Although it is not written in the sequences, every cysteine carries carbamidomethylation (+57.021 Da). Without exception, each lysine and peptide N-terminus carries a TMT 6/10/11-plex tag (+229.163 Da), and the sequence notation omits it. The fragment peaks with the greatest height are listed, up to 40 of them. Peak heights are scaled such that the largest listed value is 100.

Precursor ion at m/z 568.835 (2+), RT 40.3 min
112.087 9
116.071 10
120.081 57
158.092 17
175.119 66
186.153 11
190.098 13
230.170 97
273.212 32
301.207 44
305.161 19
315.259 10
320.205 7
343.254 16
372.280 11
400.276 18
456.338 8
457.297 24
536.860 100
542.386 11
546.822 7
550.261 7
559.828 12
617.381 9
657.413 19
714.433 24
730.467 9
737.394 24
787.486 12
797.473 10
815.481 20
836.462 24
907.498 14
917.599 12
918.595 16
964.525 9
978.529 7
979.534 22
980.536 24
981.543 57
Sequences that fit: {"AVGLSGTFR": 0.99}
Mods: only the fixed ones
Theoretical neutral mass: 1135.6552 Da
Explained intensity: 59%
Cleavages seen: 7 of 8
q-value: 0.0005
Observed mass: 1135.655 Da
Order taken from the database: L4-S5
Labelled peaks:
175.119 → y1 +R
737.394 → y7
836.462 → y8 +V
301.207 → b1 +A
400.276 → b2 +V
457.297 → b3 +G
657.413 → b5 +LS
714.433 → b6 +G
815.481 → b7 +T
158.092 → y1-NH3
305.161 → y2-NH3
550.261 → y5-NH3
797.473 → b7-H2O
273.212 → a1
372.280 → a2
787.486 → a7
559.828 → precursor-H2O²⁺
112.087 → immonium R-NH3
120.081 → immonium F
230.170 → intact tag

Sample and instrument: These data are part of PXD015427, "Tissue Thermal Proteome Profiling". The sample was obtained from Rattus norvegicus. Digestion enzyme: trypsin. Acquired on Q Exactive with HCD.